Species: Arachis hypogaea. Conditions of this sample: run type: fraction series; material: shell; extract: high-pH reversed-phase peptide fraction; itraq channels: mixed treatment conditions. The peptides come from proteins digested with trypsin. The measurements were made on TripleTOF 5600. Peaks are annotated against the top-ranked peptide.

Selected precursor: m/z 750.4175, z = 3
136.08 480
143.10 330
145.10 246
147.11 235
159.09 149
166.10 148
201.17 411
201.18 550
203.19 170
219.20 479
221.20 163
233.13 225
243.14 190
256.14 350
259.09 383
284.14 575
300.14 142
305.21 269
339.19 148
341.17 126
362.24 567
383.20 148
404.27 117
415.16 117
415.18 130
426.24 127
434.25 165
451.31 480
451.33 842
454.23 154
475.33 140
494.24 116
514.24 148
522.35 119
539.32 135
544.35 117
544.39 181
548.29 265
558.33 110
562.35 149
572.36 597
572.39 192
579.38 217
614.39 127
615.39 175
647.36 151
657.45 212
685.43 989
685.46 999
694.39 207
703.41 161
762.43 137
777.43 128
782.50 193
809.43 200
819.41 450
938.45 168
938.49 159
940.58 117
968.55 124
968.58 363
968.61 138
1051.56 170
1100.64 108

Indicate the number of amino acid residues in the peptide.
A total of 14 residues.

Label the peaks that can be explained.
451.33,y1
579.38,y2
809.43,y4
1051.56,y6
362.24,b1
572.36,b3
685.46,b4
782.50,b5
968.58,b6
562.35,y2-17
339.19,y3-17(2+)
544.39,a3
415.18,int. PWM
514.24,int. PWMV
159.09,Imm-W
305.21,tag ion

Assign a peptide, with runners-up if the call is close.
[+304.2054]-GPILPWMVLEDDQK[+304.2054]
Probability: 0.99
Lower-ranked matches: none

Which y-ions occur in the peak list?
y1, y2, y4 and y6.

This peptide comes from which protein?
Threonylcarbamoyl-AMP synthase (Ahy_B06g084764, A0A444YSP6), residues 306 to 319 (not unique: other genes encoding it, 1).

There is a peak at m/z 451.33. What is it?
m/z 451.33 = y1; the last residue (K), charge 1+.